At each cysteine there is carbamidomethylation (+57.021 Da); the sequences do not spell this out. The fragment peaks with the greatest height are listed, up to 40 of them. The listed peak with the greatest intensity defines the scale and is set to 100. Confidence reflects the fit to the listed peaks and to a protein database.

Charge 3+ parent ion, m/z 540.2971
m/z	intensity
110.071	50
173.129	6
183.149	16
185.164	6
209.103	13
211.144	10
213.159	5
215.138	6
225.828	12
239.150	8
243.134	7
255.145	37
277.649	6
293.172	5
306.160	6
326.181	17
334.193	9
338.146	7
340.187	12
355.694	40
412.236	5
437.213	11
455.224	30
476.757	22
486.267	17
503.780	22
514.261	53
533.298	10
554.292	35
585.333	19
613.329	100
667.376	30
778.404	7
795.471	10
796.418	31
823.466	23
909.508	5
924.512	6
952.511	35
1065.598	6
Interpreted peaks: y2 +HV 255.145, y3 +A 326.181, y4 +E 455.224, y5 +V 554.292, y5(2+) 277.649, y6 +L 667.376, y6(2+) 334.193, y7 +E 796.418, y8 +L 909.508, y9(2+) +P 503.780, b4 514.261, b5 +V 613.329, b6(2+) +P 355.694, b7 +L 823.466, b7(2+) 412.236, b8 +E 952.511, b8(2+) 476.757, b9 +L 1065.598, b9(2+) 533.298, y4-H2O 437.213, y7-H2O 778.404, b2-NH3 239.150, a4 486.267, a5 585.333, a7 795.471, a8 924.512, internal PL-CO 183.149, internal LV-CO 185.164, internal AH 209.103, internal PL 211.144, internal LV 213.159, internal LE-CO 215.138, internal LE 243.134, internal EAH 338.146, internal PLE 340.187, H immonium 110.071
Assignment: VREEVPLELVEAHV
Match confidence: firm, 99%
Also possible: none found
PTMs: none
Intensity explained: 96%
Protein: SWI/SNF complex subunit SMARCC1 (SMARCC1, Q92922)
Location: 725-738
Taxon: Homo sapiens
Neutral mass: 1617.869 Da

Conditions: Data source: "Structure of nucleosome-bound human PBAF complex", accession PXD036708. Species sampled: Homo sapiens. Conditions of this sample: strain: Expi293F; material: purified recombinant PBAF complex bound to acetylated nucleosome; treatment: DSS cross-linking with ADP-BeF3. Protease: trypsin. Instrument used: Q Exactive. Fragmentation used: HCD.